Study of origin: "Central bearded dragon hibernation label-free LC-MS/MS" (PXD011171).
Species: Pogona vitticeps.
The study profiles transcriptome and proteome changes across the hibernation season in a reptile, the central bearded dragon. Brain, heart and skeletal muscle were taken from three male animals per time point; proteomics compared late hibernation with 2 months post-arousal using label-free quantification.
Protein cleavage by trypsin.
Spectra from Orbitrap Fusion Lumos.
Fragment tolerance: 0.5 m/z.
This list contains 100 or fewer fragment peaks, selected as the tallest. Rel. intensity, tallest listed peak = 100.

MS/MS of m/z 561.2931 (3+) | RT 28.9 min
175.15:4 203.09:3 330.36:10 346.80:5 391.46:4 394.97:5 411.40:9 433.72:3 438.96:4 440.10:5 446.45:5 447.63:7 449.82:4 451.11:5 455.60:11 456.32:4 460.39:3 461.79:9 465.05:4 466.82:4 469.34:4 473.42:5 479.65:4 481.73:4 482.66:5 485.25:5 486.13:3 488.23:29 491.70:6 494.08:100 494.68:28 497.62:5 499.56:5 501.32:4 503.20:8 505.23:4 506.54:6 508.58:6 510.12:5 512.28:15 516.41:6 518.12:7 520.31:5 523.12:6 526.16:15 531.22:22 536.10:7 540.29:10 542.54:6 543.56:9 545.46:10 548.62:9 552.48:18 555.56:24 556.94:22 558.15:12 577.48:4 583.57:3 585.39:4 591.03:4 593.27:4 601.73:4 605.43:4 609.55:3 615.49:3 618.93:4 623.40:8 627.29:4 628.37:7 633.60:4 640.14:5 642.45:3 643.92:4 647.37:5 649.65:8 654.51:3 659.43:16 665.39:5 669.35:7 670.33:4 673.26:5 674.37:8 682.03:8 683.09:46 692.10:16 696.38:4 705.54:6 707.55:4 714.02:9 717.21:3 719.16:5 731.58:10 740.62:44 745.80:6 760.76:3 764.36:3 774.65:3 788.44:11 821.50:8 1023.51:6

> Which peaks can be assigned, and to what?
- 501.32: y4
- 659.43: y6
- 788.44: y7
- 494.68: y9++
- 545.46: y10++
- 623.40: y11++
- 692.10: y12++
- 461.79: y12+++
- 740.62: y13++
- 494.08: y13+++
- 203.09: b2
- 593.27: b5
- 1023.51: b9
- 512.28: b9++
- 540.29: y5-H2O
- 683.09: y12-H2O++
- 731.58: y13-H2O++
- 330.36: y6++ or y9+++
- 555.56: p-H2O+++

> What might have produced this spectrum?
1) SDPHRTSLETGTKPR (prob. 0.99)

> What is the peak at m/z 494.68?
The peak at m/z 494.68 is assigned to y9++, which represents the last 9 residues (SLETGTKPR), charge 2+.